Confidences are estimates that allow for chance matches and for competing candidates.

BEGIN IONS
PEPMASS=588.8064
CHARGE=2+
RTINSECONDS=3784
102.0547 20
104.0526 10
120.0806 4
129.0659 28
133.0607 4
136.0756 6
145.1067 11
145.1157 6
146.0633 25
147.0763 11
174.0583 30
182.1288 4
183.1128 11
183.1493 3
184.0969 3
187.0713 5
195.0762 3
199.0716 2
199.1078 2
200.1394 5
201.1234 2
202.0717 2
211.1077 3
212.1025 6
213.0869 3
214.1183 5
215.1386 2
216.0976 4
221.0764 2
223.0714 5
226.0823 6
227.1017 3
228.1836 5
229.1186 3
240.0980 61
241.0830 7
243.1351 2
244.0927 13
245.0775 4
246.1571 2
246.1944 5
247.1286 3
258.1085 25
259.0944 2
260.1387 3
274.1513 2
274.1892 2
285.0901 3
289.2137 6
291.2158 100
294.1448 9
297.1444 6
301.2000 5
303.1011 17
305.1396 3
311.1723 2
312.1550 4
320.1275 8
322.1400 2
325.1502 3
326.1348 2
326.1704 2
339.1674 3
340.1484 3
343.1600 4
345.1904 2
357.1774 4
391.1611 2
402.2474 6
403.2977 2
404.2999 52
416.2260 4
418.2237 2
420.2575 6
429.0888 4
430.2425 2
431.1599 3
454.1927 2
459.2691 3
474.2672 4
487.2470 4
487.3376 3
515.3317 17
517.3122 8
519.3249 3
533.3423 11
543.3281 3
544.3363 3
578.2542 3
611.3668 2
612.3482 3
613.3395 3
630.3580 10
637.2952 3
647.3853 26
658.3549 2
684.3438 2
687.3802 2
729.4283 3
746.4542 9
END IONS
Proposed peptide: [Acetyl]-MEQVNELK[iTRAQ4plex] (99%)
Modifications: acetylation on the N-terminus and an iTRAQ 4-plex tag on K8 | Formula: C47[13C]3H85N12[15N]O17S | Calculated mass: 1175.5978 Da | Precursor error: +0.4 ppm | Matched intensity: 60% | Bonds covered: 7 of 7 | Protein: Stress-induced-phosphoprotein 1 (STIP1, P31948) | Protein positions: 1-8 | Protein's organism: Homo sapiens | Measured neutral mass: 1175.598 Da
Ion assignments:
- 102.0547: immonium E
- 104.0526: immonium M
- 146.0633: a1
- 174.0583: b1
- 214.1183: internal VN
- 215.1386: internal EL-CO
- 216.0976: internal NE-CO
- 226.0823: internal NE-H2O
- 240.0980: internal EQ-H2O
- 243.1351: internal EL
- 244.0927: internal NE
- 258.1085: internal EQ
- 274.1892: y1-NH3
- 285.0901: b2-H2O
- 291.2158: y1
- 303.1011: b2
- 325.1502: internal VNE-H2O
- 339.1674: internal EQV-H2O
- 343.1600: internal VNE
- 357.1774: internal EQV
- 404.2999: y2
- 431.1599: b3
- 515.3317: y3-H2O
- 533.3423: y3
- 630.3580: y4-NH3
- 647.3853: y4
- 729.4283: y5-NH3
- 746.4542: y5

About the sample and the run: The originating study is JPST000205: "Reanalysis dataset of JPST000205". The sample comes from Homo sapiens. iTRAQ 4-plex labelled peptides from HCT116 clones, SCX fractionation, reversed-phase LC-MS/MS on LTQ Orbitrap Velos with HCD (and CID) fragmentation. The sample: strain: HCT116; material: cells; health: colorectal cancer; itraq mix: metastatic clone (116, 117) vs non-metastatic parent clone (114, 115). Digestion enzyme: trypsin. Instrument used: LTQ Orbitrap Velos.